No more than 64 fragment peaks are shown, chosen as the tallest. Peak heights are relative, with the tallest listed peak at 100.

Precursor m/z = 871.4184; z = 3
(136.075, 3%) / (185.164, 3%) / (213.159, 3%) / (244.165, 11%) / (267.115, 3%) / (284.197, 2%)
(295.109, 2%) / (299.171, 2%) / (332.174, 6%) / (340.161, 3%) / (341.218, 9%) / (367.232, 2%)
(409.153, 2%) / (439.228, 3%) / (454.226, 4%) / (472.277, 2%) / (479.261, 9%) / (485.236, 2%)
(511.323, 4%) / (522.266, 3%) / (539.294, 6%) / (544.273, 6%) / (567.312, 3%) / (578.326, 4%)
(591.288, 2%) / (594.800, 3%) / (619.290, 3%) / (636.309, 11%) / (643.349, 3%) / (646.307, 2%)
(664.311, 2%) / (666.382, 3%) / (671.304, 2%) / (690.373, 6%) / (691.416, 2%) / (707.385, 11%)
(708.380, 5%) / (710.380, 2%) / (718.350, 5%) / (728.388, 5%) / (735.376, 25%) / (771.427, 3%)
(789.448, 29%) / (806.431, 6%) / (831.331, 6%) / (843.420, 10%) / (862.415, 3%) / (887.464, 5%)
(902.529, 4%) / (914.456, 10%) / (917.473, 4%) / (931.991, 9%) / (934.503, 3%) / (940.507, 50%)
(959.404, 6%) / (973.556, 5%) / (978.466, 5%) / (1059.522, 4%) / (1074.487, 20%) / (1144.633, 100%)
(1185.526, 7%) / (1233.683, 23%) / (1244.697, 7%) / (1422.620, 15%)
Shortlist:
* YGSIGWSVGAVLGYQC(cam)ADQQLDPK - 0.90
Elemental formula: C116H174N30O37S | Theoretical neutral mass: 2611.2377 Da | Mass error: -1.7 ppm | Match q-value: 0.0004 | Source protein: pyruvate decarboxylase (PPAR00522_LOCUS19080, A0A7S0VED7) | Neutral mass: 2611.233 Da
Fragment ions: 1074.487: y9, 1422.620: y12, 244.165: y2, 636.309: a6, 914.456: y8, 843.420: y7, 1185.526: y10-17, 728.388: y6, 978.466: b10, 1059.522: b11-18, 136.075: imm(Y), 710.380: y6-18, 472.277: y4, 664.311: b6

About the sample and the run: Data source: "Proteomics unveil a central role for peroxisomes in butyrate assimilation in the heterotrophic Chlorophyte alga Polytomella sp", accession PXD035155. Derived from Polytomella sp. SAG 198.80. Protease used: trypsin. Mass spectrometer used: Q Exactive HF.